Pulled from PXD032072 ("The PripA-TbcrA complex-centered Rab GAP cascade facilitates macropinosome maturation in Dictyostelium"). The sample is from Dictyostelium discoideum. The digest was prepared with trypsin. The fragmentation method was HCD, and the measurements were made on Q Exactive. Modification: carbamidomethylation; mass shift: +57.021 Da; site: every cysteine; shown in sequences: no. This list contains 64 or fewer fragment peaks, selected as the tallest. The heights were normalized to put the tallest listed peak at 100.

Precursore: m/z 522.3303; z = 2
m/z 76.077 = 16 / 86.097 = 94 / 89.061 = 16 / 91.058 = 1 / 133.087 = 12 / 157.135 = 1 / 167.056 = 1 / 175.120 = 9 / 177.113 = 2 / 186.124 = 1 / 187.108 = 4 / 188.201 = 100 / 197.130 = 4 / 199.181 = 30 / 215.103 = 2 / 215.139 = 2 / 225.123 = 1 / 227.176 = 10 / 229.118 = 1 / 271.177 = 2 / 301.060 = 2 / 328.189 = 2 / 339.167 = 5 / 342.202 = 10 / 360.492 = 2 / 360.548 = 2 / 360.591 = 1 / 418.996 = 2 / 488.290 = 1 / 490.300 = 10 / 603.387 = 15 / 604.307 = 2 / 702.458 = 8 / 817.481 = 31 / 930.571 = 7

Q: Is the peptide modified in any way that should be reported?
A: No, there is none to report.

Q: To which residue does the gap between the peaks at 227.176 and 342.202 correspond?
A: Gap of 115.026 observed, consistent with residue mass 115.027 for aspartate (D).

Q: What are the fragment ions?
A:
86.097,Imm-L/I
175.120,y1
187.108,internal-DV-CO
197.130,internal-LT-H2O
199.181,a2
215.103,internal-DV
215.139,internal-LT
227.176,b2
229.118,internal-LD
271.177,y2-NH3
328.189,internal-LDV
342.202,b3
490.300,y4
603.387,y5
702.458,y6
817.481,y7
930.571,y8

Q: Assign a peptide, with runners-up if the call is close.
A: {"ILDVLTTIR": "almost certain, 99%"}

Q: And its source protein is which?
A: Ubiquitin conjugating enzyme E2 B (ubcB, Q94490), residues 100 to 108.

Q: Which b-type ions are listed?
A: b2 and b3.